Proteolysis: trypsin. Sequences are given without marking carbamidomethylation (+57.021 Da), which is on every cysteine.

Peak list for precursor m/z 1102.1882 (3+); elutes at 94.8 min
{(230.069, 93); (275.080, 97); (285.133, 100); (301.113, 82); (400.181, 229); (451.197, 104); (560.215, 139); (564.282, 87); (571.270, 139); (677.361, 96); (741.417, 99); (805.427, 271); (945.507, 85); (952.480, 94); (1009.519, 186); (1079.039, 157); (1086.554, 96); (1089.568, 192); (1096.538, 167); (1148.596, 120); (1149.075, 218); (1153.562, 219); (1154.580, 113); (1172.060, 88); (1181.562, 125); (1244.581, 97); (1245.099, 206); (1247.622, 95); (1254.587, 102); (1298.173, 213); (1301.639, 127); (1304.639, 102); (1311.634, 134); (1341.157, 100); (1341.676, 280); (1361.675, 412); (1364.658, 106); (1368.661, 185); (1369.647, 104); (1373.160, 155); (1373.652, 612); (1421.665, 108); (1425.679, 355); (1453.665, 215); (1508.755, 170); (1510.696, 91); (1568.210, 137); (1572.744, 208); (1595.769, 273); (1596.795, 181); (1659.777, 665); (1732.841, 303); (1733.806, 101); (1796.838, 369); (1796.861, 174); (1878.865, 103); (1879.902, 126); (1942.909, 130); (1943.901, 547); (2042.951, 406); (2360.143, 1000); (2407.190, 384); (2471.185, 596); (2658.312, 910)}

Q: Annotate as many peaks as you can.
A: int NC = 275.08; int FH = 285.13; int ADN = 301.11; b4 = 400.18; y3 = 451.20; b5 = 560.22; y4 = 564.28; y5 = 677.36; y7 = 805.43; y8 = 952.48; y9 = 1009.52; y11-CH4SO = 1089.57; y10 = 1096.54; y11 = 1153.56; y23-NH3²⁺ = 1172.06; b12-H2O = 1244.58; y13 = 1311.63; b13 = 1361.68; y27-NH3²⁺ = 1364.66; y14 = 1368.66; y27²⁺ = 1373.16; y15 = 1425.68; y16-CH4SO = 1508.76; y16 = 1572.74; y17 = 1659.78; b16 = 1732.84; y18 = 1796.84; b17 = 1879.90; y19 = 1943.90; y20 = 2042.95; y23 = 2360.14; y24-NH3 = 2471.19; y26 = 2658.31

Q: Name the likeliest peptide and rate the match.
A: VADNCSGLQGFLVFHSFGGGTGSGFGALLM[Oxidation]ER
Assignment confidence: 99%

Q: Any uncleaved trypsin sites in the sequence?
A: No.

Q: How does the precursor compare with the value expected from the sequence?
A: That is an error of -0.4 ppm, since the calculated m/z is 1102.1886.

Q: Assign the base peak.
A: Ion: y23. m/z: 2360.143. Corresponds to the last 23 residues (GFLVFHSFGGGTGSGFGALLMER), charge 1+.